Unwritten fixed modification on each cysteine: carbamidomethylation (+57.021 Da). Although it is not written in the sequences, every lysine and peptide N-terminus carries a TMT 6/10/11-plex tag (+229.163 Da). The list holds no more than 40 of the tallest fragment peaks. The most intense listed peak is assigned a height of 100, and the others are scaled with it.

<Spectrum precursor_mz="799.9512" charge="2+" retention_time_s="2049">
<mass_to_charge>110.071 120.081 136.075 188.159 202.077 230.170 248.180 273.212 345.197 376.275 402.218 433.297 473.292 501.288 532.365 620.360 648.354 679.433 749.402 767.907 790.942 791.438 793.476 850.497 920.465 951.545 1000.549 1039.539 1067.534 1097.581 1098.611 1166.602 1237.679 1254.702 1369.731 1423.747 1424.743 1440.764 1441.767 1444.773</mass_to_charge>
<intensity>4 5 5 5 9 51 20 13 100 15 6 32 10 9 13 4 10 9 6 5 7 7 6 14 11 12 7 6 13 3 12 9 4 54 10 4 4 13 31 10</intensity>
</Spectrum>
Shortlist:
1) N(+0.98)GVFTGNFVGK: 0.99
Modifications: deamidation on N1; Chemical formula: C68[13C]8H117N15[15N]2O20; Calculated monoisotopic mass: 1597.8870 Da; Share of listed intensity explained: 75%; Backbone bonds with an ion: 10 of 10; Protein: HAD-superfamily subfamily IB hydrolase, TIGR01490 (CRDW_37520, A0A1N7NB29); Measured neutral mass: 1597.888 Da; Residues whose order the peaks leave open: none
Labelled peaks: {"120.08": "imm F", "230.17": "cleaved tag", "345.20": "b1", "376.28": "y1", "402.22": "b2", "433.30": "y2", "473.29": "a3", "501.29": "b3", "532.37": "y3", "620.36": "a4", "648.35": "b4", "679.43": "y4", "749.40": "b5", "790.94": "precursor-H2O^2", "791.44": "precursor-NH3^2", "793.48": "y5", "850.50": "y6", "920.47": "b7", "951.55": "y7", "1039.54": "a8", "1067.53": "b8", "1098.61": "y8", "1166.60": "b9", "1237.68": "y10-NH3", "1254.70": "y10"}

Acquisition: Derived from Chryseobacterium sp. P567. Conditions of this sample: strain: WX1; material: cells; time: 24 h; medium: doxycycline degradation medium. Digestion protease: trypsin. Instrument: Orbitrap Exploris 480 (fragmentation by HCD).